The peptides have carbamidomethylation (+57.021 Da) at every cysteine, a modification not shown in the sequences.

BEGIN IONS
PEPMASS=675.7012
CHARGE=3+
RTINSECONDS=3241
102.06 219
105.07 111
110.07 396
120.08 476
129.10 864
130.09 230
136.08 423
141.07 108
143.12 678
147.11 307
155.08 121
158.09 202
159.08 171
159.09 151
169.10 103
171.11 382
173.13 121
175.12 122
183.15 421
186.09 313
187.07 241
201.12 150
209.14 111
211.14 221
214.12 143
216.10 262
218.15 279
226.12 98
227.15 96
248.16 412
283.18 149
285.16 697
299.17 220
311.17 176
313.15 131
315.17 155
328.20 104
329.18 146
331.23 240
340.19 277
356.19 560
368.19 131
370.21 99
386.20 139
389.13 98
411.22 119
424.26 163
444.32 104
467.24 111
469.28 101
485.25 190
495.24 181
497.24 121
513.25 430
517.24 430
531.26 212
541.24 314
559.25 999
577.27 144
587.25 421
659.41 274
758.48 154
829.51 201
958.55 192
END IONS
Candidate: AVNAIGESDPLEAVNTIIAK
Estimated confidence: 0.99
Modified residues: none | Chemical formula: C88H149N23O31 | Mass error: +1.4 ppm | Bonds covered: 12 of 19 | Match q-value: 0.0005 | Source protein: Bent, isoform F (bt, D1YSG0) | Protein positions: 5739-5758 | Protein's organism: Drosophila melanogaster | Order taken from the database: A1-V2, G6-L11, N15-T16
Peak labels: 147.11 -> y_1 | 218.15 -> y_2 | 331.23 -> y_3 | 444.32 -> y_4 | 659.41 -> y_6 | 758.48 -> y_7 | 829.51 -> y_8 | 958.55 -> y_9 | 171.11 -> b_2 | 285.16 -> b_3 | 356.19 -> b_4 | 469.28 -> b_5 | 129.10 -> y_1-H2O | 130.09 -> y_1-NH3 | 201.12 -> y_2-NH3 | 143.12 -> a_2 | 328.20 -> a_4 | 299.17 -> int. NAI | 311.17 -> int. NTI-H2O | 315.17 -> int. VNT | 329.18 -> int. NTI | 340.19 -> int. PLE | 386.20 -> int. AVNT | 389.13 -> int. GESD | 411.22 -> int. PLEA | 102.06 -> immonium E

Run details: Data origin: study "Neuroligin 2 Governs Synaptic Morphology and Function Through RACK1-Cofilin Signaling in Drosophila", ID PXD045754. Organism(s): Drosophila melanogaster. Conditions of this sample: extract: affinity pull-down. Enzymatic digestion was performed using trypsin. How were the spectra acquired? On Q Exactive, using HCD.